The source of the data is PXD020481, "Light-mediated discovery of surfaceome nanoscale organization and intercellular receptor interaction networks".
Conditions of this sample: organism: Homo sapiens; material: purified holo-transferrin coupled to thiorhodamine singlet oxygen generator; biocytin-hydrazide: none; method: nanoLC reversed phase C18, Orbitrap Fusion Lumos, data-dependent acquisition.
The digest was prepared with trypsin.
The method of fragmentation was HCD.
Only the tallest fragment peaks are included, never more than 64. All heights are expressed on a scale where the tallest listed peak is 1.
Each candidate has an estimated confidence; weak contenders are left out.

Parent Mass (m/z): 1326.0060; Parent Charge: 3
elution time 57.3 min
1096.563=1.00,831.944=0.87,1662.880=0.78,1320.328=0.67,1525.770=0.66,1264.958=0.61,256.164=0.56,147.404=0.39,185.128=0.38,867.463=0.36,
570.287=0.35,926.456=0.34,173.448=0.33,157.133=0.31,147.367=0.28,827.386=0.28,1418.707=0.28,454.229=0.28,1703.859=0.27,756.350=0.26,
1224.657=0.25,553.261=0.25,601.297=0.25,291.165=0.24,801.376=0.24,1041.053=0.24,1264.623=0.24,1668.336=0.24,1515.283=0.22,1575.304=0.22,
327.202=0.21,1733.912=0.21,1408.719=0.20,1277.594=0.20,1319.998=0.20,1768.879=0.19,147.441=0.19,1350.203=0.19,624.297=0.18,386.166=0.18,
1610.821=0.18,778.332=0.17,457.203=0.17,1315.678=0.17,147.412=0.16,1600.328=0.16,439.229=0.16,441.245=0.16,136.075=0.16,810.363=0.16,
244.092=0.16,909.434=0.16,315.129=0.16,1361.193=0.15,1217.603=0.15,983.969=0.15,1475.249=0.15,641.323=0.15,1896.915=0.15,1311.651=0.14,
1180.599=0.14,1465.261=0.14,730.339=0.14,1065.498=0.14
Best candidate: AIAANEADAVTLDAGLVYDAYLAPNNLKPVVAEFYGSK, carrying a sodium ion in place of a proton (+21.982 Da) at an undetermined site (fairly confident, 90%)
Protein match: Serotransferrin (TF, P02787)
Residues: 70-107
Labelled peaks: 291.17 = y3, 454.23 = y4, 601.30 = y5, 730.34 = y6, 801.38 = y7, 1096.56 = y10, 1224.66 = y11, 1662.88 = y15, 831.94 = y15^2+, 1733.91 = y16, 867.46 = y16^2+, 1041.05 = y19^2+, 1350.20 = y25^2+, 1418.71 = y26^2+, 1475.25 = y27^2+, 1525.77 = y28^2+, 1575.30 = y29^2+, 1610.82 = y30^2+, 1668.34 = y31^2+, 1703.86 = y32^2+, 1264.62 = y36^3+, 185.13 = b2, 256.16 = b3, 327.20 = b4, 441.25 = b5, 570.29 = b6, 641.32 = b7, 756.35 = b8, 827.39 = b9, 926.46 = b10, 1277.59 = b13, 553.26 = b6-NH3, 624.30 = b7-NH3, 810.36 = b9-NH3, 909.43 = b10-NH3, 157.13 = a2, 1320.00 = p-H2O^3+, 1320.33 = p-NH3^3+, 244.09 = internal-NE, 315.13 = internal-ANE, 386.17 = internal-AANE, 439.23 = internal-PNNL, 136.08 = Y immonium, 1264.96 = y36^3+ 13C